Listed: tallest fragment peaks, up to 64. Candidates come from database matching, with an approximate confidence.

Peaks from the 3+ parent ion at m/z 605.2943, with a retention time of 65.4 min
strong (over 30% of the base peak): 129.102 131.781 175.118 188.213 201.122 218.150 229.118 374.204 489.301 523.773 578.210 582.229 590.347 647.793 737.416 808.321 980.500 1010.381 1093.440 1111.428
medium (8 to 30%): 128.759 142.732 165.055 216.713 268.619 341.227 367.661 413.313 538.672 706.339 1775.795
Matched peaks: 218.150 -> y2, 489.301 -> y5, 590.347 -> y6, 582.229 -> b5, 808.321 -> b7, 1010.381 -> b9, 1111.428 -> b10, 129.102 -> y1-H2O, 201.122 -> y2-NH3
Matches:
  C(pyrocam)TVTHPESDTLTGTIAK (0.35)

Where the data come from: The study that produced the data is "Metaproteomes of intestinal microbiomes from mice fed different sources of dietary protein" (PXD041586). Conditions of this sample: strain: C57BL/6J; material: feces; treatment: 20% casein protein diet. Enzymatic digestion was performed using trypsin. For these measurements the instrument was Q Exactive HF and fragmentation was done by HCD.